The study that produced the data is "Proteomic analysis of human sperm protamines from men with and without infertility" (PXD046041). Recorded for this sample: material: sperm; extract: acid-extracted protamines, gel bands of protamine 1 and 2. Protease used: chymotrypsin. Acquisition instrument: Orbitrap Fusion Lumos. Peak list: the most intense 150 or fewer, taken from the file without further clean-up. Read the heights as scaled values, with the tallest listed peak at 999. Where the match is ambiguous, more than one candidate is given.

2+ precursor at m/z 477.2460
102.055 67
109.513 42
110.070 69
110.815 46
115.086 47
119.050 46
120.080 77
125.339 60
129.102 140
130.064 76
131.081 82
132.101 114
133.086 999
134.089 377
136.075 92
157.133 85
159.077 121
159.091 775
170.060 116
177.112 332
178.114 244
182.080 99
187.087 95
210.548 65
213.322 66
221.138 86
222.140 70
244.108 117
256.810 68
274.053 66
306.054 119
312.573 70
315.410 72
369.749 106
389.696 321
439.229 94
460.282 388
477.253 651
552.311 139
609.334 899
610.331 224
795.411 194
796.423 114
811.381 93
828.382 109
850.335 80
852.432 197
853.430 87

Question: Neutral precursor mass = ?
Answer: The m/z less the proton mass (1.00728), all multiplied by 2, is 952.477 Da.

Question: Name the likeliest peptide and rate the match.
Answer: TGWGLTRY (confident, 99%)

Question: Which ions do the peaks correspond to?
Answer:
  131.08 a2
  136.08 imm(Y)
  159.08 b2
  159.09 imm(W)
  182.08 y1
  244.11 int GW
  389.70 y6-17^2+
  439.23 y3
  552.31 y4
  609.33 y5
  610.33 y5 13C
  795.41 y6
  852.43 y7
  853.43 y7 13C

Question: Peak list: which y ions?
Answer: y1, y3, y4, y5, y6 and y7.

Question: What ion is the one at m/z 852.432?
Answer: The peak at m/z 852.432 is assigned to y7, which represents the last 7 residues (GWGLTRY), charge 1+.